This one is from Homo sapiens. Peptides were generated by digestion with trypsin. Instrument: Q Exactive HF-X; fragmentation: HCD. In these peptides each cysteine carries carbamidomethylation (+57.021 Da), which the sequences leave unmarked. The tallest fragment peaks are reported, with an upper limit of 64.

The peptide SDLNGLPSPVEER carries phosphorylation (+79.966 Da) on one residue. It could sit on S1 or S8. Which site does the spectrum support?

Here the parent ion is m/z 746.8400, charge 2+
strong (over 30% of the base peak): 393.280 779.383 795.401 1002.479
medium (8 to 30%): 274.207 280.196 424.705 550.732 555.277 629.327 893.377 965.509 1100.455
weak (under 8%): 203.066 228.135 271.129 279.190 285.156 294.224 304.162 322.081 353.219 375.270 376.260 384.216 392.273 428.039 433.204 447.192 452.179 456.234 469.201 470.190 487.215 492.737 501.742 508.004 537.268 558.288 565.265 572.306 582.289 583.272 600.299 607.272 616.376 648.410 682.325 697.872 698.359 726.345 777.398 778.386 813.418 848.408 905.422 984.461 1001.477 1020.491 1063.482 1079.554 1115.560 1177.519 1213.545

Site: S8. Peptide: SDLNGLPS(ph)PVEER. S8 accounts for y7²⁺ at 447.192, b5 at 487.215 and y7 at 893.377, which S1 cannot do.

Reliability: almost certain, 99%
Assigned peaks:
304.162 → y2
433.204 → y3
629.327 → y5
893.377 → y7
447.192 → y7²⁺
1063.482 → y9
1177.519 → y10
203.066 → b2
487.215 → b5
600.299 → b6
795.401 → y7-H3PO4
965.509 → y9-H3PO4
1079.554 → y10-H3PO4
469.201 → b5-H2O
470.190 → b5-NH3
582.289 → b6-H2O
583.272 → b6-NH3
572.306 → a6
285.156 → internal LNG